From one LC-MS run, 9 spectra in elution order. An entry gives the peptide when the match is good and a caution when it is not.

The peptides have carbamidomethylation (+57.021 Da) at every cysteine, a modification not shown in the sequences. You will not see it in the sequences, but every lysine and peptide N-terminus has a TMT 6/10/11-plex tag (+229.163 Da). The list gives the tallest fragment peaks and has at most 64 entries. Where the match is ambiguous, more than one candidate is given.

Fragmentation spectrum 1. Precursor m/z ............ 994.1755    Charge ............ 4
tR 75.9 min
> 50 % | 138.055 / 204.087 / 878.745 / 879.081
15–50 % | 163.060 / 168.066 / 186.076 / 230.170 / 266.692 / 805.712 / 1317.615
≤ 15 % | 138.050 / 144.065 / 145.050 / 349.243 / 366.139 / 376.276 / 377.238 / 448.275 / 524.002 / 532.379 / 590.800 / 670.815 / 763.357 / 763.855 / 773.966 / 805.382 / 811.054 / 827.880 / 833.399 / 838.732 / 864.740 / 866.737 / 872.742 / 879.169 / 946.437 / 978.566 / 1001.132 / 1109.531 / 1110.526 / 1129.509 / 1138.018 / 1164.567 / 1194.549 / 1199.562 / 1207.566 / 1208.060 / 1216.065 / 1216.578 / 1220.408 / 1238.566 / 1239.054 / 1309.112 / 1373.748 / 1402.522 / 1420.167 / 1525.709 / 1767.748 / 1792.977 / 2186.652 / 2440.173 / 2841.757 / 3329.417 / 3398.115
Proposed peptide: FAN[Glycan:HexNAc2Hex7]NTEGQCGTCTNDRK at M+2
Est. probability: 0.90
Share of listed intensity explained: 71%; Observed mass: 3972.673 Da (M+2 peak); Residues the ladder does not order: N3-T5, G7-Q8, G10-D15
Peaks accounted for:
- ox HexNAc fragment, 138.06
- ox HexNAc fragment, 144.07
- ox HexNAc-2H2O, 168.07
- ox HexNAc-H2O, 186.08
- ox HexNAc, 204.09
- cleaved tag, 230.17
- y2++, 266.69
- a1, 349.24
- ox HexHexNAc, 366.14
- y1, 376.28
- b1, 377.24
- b2, 448.28
- y2, 532.38
- y8++, 590.80
- y9++, 670.82
- y11++, 763.36
- y11++ 13C, 763.86
- Y0+++, 811.05
- y12++, 827.88
- Y1+++, 878.75
- Y1+++ 13C, 879.08
- b7-NH3, 946.44
- Y0++, 1216.07
- Y1++, 1317.62
- y11, 1525.71

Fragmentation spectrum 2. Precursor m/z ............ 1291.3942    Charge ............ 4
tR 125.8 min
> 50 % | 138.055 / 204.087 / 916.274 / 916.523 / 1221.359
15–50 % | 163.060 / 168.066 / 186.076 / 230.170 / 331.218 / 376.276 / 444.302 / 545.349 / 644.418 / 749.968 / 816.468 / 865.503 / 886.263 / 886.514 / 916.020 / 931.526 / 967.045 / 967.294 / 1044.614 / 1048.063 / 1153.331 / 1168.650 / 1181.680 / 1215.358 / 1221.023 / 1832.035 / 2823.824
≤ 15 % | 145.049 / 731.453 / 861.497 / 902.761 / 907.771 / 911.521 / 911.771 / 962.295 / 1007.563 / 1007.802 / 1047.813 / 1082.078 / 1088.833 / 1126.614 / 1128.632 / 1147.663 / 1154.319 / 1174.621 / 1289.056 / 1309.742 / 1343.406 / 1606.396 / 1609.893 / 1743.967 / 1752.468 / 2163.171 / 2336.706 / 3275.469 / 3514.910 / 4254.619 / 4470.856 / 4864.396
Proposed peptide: TITVSAELPKPSISSN[Glycan:HexNAc2Hex8]NSKPVEDK at M+2
Est. probability: 0.90
Share of listed intensity explained: 63%; Observed mass: 5161.548 Da (M+2 peak); Residues the ladder does not order: A6-E7, P9-K10, P11-K19, P20-D23
Peaks accounted for:
- ox HexNAc fragment, 138.06
- ox HexNAc-2H2O, 168.07
- ox HexNAc-H2O, 186.08
- ox HexNAc, 204.09
- cleaved tag, 230.17
- b1, 331.22
- y1, 376.28
- b2, 444.30
- b3, 545.35
- b4, 644.42
- b5, 731.45
- b10++, 749.97
- y5, 816.47
- Y1++++, 916.02
- Y1++++ 13C, 916.27
- Y1++++ 13C2, 916.52
- b7, 931.53
- b8, 1044.61
- Y4++++, 1047.81
- Y4++++ 13C, 1048.06
- Y0+++, 1153.33
- Y1+++, 1221.02
- Y1+++ 13C, 1221.36

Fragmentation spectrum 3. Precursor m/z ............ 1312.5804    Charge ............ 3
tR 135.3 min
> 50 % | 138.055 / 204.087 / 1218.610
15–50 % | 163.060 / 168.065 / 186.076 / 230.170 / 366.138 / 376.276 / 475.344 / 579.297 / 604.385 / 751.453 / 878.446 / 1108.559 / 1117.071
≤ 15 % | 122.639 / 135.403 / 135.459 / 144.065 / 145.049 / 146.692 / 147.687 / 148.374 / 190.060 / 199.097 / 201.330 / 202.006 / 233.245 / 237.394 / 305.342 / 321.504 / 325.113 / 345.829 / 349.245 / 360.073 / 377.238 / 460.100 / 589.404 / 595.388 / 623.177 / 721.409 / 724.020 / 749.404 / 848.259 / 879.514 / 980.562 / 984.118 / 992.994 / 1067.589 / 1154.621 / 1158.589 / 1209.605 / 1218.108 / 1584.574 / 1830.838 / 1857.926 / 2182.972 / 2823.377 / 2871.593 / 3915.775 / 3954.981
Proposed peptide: FSDGLESN[Glycan:HexNAc2Hex8]SSTQFEVK
Est. probability: 0.90
Precursor error: +1.6 ppm; Share of listed intensity explained: 75%; Observed mass: 3934.719 Da; Residues the ladder does not order: S2-D3, G4-L5, S7-N8
Peaks accounted for:
- ox HexNAc fragment, 138.06
- ox HexNAc fragment, 144.07
- ox HexNAc-2H2O, 168.07
- ox HexNAc-H2O, 186.08
- ox HexNAc, 204.09
- cleaved tag, 230.17
- a1, 349.25
- ox HexHexNAc, 366.14
- y1, 376.28
- b1, 377.24
- y2, 475.34
- b3, 579.30
- y3, 604.39
- a5, 721.41
- b5, 749.40
- y4, 751.45
- b6, 878.45
- y5, 879.51
- y6, 980.56
- y7, 1067.59
- Y0++, 1117.07
- y8, 1154.62
- Y1++, 1218.61

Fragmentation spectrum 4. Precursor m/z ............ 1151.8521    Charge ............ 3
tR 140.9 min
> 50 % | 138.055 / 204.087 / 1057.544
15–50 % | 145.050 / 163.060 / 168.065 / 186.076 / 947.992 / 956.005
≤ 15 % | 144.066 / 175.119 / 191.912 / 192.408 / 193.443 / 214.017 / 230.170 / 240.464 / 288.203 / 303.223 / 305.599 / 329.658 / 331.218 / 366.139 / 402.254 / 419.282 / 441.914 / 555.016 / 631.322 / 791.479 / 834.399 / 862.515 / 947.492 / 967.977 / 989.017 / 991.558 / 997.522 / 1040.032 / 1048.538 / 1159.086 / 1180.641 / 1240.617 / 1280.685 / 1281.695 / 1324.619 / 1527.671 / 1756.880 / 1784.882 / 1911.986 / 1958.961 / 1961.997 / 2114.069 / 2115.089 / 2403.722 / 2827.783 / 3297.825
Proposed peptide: TAN[Glycan:HexNAc2Hex7]DTSTEAYNLLLR at M+2
Est. probability: 0.90
Share of listed intensity explained: 71%; Observed mass: 3452.534 Da (M+2 peak); Residues the ladder does not order: N3-D4, T5-T7, Y10-L13
Peaks accounted for:
- ox HexNAc fragment, 138.06
- ox HexNAc fragment, 144.07
- ox HexNAc-2H2O, 168.07
- y1, 175.12
- ox HexNAc-H2O, 186.08
- ox HexNAc, 204.09
- cleaved tag, 230.17
- y2, 288.20
- a1, 303.22
- b1, 331.22
- ox HexHexNAc, 366.14
- b2, 402.25
- b4, 631.32
- y6, 791.48
- y7, 862.52
- Y0++, 956.01
- y8, 991.56
- Y1++, 1057.54
- Y2++, 1159.09
- y11, 1280.69
- y11 13C, 1281.70
- Y1, 2114.07
- Y1 13C, 2115.09

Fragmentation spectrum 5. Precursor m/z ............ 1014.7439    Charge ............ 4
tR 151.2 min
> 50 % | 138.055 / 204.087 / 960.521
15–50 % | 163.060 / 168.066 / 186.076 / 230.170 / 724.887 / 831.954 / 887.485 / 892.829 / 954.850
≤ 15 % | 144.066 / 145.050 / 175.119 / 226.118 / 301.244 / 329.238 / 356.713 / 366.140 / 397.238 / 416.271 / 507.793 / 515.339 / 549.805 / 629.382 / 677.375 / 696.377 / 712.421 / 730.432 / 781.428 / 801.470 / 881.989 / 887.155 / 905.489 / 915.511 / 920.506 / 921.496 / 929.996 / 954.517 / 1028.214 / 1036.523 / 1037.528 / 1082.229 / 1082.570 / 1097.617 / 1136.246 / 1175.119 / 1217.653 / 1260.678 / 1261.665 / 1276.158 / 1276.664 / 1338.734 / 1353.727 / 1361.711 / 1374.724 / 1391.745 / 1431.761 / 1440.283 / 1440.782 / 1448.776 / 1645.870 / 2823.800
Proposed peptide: VSVNTAN[Glycan:HexNAc2Hex6]VTLGPQLMEVTVYRR at M+1
Est. probability: 0.90
Share of listed intensity explained: 78%; Observed mass: 4054.946 Da (M+1 peak); Residues the ladder does not order: P12-E16, V17-R21
Peaks accounted for:
- ox HexNAc fragment, 138.06
- ox HexNAc fragment, 144.07
- ox HexNAc-2H2O, 168.07
- y1, 175.12
- ox HexNAc-H2O, 186.08
- ox HexNAc, 204.09
- internal PQ, 226.12
- cleaved tag, 230.17
- a1, 301.24
- b1, 329.24
- ox HexHexNAc, 366.14
- y6++, 397.24
- b2, 416.27
- b3, 515.34
- b4, 629.38
- y5-NH3, 677.38
- y11++, 696.38
- b5-H2O, 712.42
- y12++, 724.89
- b5, 730.43
- y13++, 781.43
- b6, 801.47
- y14++, 831.95
- Y0+++, 892.83
- y7-NH3, 905.49
- b7, 915.51
- y16-NH3++, 930.00
- Y1+++, 960.52
- Y2+++, 1028.21
- y8-NH3, 1036.52
- y8-NH3 13C, 1037.53
- Y3+++, 1082.23
- Y3+++ 13C, 1082.57
- b9-H2O, 1097.62
- Y4+++, 1136.25
- Y0++, 1338.73
- y11-NH3, 1374.72
- y11, 1391.75
- Y1++, 1440.28
- Y1++ 13C, 1440.78
- y12, 1448.78
- y14-NH3, 1645.87

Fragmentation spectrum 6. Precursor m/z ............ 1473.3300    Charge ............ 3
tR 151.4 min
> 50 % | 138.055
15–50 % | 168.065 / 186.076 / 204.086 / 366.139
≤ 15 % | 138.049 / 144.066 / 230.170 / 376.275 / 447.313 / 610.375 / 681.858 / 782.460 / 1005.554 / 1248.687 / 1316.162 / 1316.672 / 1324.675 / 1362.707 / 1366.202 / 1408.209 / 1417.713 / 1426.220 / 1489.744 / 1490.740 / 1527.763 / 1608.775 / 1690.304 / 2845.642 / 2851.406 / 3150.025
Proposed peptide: YELRVDLEDFENNTAYAK carrying about 1769 Da of N-glycan of unsettled composition, taking the precursor as the M+1 isotope peak
Est. probability: 0.90
Observed mass: 4416.968 Da
Peaks accounted for:
- ox HexNAc fragment, 138.06
- ox HexNAc fragment, 144.07
- ox HexNAc-2H2O, 168.07
- ox HexNAc-H2O, 186.08
- ox HexNAc, 204.09
- cleaved tag, 230.17
- ox HexHexNAc, 366.14
- y1, 376.28
- y2, 447.31
- y3, 610.38
- b9++, 681.86
- y5, 782.46
- b6, 1005.55
- Y0++, 1324.68
- b9, 1362.71
- Y1++, 1426.22
- Y2++, 1527.76
- Y3++, 1608.78

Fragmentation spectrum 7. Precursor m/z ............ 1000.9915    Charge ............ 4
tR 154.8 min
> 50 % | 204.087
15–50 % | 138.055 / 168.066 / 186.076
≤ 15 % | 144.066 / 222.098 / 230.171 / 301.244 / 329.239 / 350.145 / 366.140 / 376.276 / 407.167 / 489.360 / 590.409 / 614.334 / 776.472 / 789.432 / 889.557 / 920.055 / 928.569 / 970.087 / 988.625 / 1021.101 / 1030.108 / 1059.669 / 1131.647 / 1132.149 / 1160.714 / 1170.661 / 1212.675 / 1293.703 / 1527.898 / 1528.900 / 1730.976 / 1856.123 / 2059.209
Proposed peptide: VPGNVTAVLGETLK, glycosylated (about 2143 Da of glycan, composition uncertain), taking the precursor as the M+2 isotope peak
Est. probability: 0.90
Observed mass: 3999.937 Da
Peaks accounted for:
- ox HexNAc fragment, 138.06
- ox HexNAc fragment, 144.07
- ox HexNAc-2H2O, 168.07
- ox HexNAc-H2O, 186.08
- ox HexNAc, 204.09
- cleaved tag, 230.17
- a1, 301.24
- b1, 329.24
- ox HexHexNAc, 366.14
- y1, 376.28
- y2, 489.36
- y3, 590.41
- y5, 776.47
- y6, 889.56
- Y0++, 928.57
- y7, 988.63
- Y1++, 1030.11
- y8, 1059.67
- Y2++, 1131.65
- Y2++ 13C, 1132.15
- y9, 1160.71
- Y3++, 1212.68
- Y4++, 1293.70
- y13, 1527.90
- y13 13C, 1528.90
- Y0, 1856.12
- Y1, 2059.21

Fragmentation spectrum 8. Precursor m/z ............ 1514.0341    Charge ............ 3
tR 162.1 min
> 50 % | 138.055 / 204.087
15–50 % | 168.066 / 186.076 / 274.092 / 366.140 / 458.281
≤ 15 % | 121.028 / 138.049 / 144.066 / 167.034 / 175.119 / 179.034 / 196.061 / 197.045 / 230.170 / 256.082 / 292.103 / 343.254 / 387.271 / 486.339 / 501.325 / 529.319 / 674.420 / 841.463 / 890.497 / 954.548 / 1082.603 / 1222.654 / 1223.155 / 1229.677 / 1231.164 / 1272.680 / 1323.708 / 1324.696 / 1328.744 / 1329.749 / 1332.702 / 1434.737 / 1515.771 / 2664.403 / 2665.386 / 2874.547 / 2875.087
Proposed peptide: LDAPTNLQFVNETDSTVLVR carrying about 2077 Da of N-glycan of unsettled composition, taking the precursor as the M+2 isotope peak
Est. probability: 0.90
Observed mass: 4539.080 Da
Peaks accounted for:
- ox HexNAc fragment, 138.06
- ox HexNAc fragment, 144.07
- ox HexNAc-2H2O, 168.07
- y1, 175.12
- ox HexNAc-H2O, 186.08
- ox HexNAc, 204.09
- cleaved tag, 230.17
- b1, 343.25
- ox HexHexNAc, 366.14
- y3, 387.27
- b2, 458.28
- y4, 486.34
- a3, 501.33
- b3, 529.32
- y6, 674.42
- b6, 841.46
- y8, 890.50
- b7, 954.55
- b8, 1082.60
- b9, 1229.68
- Y0++, 1231.16
- b10, 1328.74
- b10 13C, 1329.75
- Y1++, 1332.70
- Y1, 2664.40
- Y1 13C, 2665.39

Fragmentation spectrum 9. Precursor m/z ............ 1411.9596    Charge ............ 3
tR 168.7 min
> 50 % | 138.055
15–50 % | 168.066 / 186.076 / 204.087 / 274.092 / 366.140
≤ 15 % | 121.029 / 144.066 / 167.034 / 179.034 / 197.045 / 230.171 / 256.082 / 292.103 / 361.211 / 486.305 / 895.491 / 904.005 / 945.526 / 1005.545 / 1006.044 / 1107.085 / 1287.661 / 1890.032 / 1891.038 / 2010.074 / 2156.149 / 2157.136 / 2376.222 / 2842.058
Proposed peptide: no reliable match
Observed mass: 4232.857 Da

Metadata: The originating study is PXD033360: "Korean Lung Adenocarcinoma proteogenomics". Sample organism: Homo sapiens. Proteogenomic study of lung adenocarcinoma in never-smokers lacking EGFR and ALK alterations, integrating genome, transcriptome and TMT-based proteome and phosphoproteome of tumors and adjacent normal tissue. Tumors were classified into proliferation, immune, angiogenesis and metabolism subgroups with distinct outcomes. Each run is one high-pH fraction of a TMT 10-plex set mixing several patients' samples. Recorded for this sample: material: lung tissue; clinical group: never-smoker lung adenocarcinoma without EGFR or ALK alteration; extract: tryptic peptides, high-pH reversed-phase fraction, global proteome; fraction: 5. enzyme=trypsin. Instrument and fragmentation method: Q Exactive, HCD.